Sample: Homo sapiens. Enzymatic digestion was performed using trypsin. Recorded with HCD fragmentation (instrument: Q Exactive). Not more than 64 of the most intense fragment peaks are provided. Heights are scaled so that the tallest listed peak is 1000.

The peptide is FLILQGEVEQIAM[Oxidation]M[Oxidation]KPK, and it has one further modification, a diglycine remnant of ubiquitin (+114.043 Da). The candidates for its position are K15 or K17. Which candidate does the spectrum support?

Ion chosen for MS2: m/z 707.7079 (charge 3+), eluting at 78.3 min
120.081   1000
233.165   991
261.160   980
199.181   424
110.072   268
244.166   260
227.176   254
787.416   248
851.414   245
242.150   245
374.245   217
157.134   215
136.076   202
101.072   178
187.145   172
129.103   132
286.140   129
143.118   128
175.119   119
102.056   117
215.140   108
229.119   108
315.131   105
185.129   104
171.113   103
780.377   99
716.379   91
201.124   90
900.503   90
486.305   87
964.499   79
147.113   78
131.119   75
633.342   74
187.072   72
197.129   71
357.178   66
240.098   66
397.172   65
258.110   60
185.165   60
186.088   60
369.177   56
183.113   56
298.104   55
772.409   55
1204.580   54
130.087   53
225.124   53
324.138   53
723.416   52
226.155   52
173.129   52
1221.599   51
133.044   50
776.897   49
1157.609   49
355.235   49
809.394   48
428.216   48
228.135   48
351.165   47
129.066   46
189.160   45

Evidence: y1 at 147.113 and y2 at 244.166. Fits K15. Does not fit K17. Localized to K15: FLILQGEVEQIAM[Oxidation]M[Oxidation]K[GG]PK.

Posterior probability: 99%
Assignments: imm(Q) 101.072, imm(E) 102.056, imm(F) 120.081, y1-H2O 129.103, y1-NH3 130.087, y1 147.113, internal IA-CO 157.134, internal IA 185.129, internal QG 186.088, internal GE 187.072, internal LI-CO 199.181, internal EV-CO 201.124, y2-H2O 226.155, internal LI 227.176, internal EV 229.119, a2 233.165, internal EQ-H2O 240.098, internal LQ 242.150, y2 244.166, internal EQ 258.110, b2 261.160, internal GEV 286.140, internal QGE 315.131, internal ILQ 355.235, internal VEQ 357.178, b3 374.245, internal LQGE 428.216, y3 486.305, y4 633.342, y5-CH4SO 716.379, y5 780.377, y6-CH4SO 787.416, y13-NH3^2 809.394, y6 851.414, y7-CH4SO 900.503, y7 964.499, y9-CH4SO 1157.609, y9-NH3 1204.580, y9 1221.599